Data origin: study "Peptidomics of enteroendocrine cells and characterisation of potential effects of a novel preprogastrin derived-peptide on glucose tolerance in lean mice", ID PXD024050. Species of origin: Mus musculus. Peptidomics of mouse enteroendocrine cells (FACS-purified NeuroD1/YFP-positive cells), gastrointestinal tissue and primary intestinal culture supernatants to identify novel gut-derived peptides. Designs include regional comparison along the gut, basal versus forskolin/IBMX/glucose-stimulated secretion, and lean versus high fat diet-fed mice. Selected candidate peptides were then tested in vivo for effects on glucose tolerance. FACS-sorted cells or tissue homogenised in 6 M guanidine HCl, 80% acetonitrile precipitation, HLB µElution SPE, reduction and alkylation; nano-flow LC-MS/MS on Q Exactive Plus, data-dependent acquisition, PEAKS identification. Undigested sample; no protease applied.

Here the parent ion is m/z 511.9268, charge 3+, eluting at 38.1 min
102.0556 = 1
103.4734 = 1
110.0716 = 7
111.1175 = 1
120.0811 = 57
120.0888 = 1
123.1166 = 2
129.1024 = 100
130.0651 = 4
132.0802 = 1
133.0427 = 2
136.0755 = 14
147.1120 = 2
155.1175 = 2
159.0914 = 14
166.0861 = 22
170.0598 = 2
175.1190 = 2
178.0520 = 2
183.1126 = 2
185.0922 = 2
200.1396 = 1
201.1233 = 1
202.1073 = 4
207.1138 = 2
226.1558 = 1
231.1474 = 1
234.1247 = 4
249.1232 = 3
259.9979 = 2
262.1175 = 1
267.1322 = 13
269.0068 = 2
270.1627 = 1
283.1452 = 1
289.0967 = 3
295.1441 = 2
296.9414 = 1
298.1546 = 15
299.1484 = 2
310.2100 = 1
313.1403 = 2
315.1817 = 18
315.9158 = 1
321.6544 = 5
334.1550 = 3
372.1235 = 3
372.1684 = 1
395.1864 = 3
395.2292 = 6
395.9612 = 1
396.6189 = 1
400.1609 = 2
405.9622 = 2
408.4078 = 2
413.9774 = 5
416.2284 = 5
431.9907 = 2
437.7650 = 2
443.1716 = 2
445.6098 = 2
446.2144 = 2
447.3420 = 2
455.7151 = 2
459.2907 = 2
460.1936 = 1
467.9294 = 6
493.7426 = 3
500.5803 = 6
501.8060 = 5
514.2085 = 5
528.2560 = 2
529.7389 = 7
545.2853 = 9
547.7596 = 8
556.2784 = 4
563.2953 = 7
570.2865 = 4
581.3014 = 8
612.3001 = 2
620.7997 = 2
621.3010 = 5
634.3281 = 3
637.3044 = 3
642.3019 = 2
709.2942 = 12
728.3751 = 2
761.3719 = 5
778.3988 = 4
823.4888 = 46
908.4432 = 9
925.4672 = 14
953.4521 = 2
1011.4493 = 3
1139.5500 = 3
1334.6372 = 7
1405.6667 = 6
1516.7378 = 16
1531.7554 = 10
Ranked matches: {"KAGC[Carbamidomethyl]KNFFWKTF": 0.99}
Calculated monoisotopic mass: 1532.7598 Da
Matched intensity: 34%
Cleavages seen: 8 of 11
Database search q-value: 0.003
Observed mass: 1532.759 Da
Fragment ions:
mz,ion
120.0811,b3-H2O²⁺
133.0427,immonium C(cam)
159.0914,immonium W
166.0861,y1
183.1126,b2-NH3
200.1396,b2
249.1232,y2-H2O
267.1322,y2
289.0967,int(AGC[Carbamidomethyl])
321.6544,b6-NH3²⁺
395.1864,b7-NH3²⁺
395.2292,y3
400.1609,b4-NH3
416.2284,int(WKT)
460.1936,int(GC[Carbamidomethyl]KN)
528.2560,b5-NH3
545.2853,b5
563.2953,y4-H2O
570.2865,b9²⁺
581.3014,y4
634.3281,b10²⁺
642.3019,b6-NH3
728.3751,y5
925.4672,a8
953.4521,b8
1139.5500,b9
1334.6372,y10
1405.6667,y11